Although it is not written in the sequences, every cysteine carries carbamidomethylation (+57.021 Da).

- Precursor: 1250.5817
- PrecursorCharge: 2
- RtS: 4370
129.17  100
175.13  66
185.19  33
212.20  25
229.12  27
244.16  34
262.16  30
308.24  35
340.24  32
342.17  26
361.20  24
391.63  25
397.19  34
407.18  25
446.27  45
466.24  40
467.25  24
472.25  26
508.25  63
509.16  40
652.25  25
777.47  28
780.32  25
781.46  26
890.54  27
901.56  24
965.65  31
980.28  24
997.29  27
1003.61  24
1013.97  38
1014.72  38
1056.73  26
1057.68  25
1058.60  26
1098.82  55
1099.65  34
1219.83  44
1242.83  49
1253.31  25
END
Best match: YDKTPNQGVGAEM(+15.99)IAEQWGFSR
Chance of being right: 0.90
Precursor mass error: -0.0 ppm | Intensity explained: 25% | Organism: Mycolicibacterium smegmatis | Observed mass: 2499.149 Da | Residues the ladder does not order: Y1-K3, P5-V9, G10-I14, A15-E16, G19-F20
Identified fragments:
| m/z | ion |
|---|---|
| 175.13 | y(1)+ |
| 262.16 | y(2)+ |
| 466.24 | y(4)+ |
| 652.25 | y(5)+ |
| 780.32 | y(6)+ |
| 980.28 | y(8)+ |
| 997.29 | y(18)++ |
| 407.18 | b(3)+ |
| 508.25 | b(4)+ |
| 1003.61 | b(9)+ |

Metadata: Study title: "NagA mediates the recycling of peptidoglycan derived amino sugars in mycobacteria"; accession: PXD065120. This sample is of Mycolicibacterium smegmatis origin. Recorded for this sample: material: whole cells; medium: Middlebrook 7H9; time: mid-exponential phase (OD600 0.8); genotype: nagA deletion mutant. Proteins were subjected to digestion with trypsin. Measurements were performed with Orbitrap Fusion as the instrument. The fragment scans are low resolution (about ±0.5 m/z).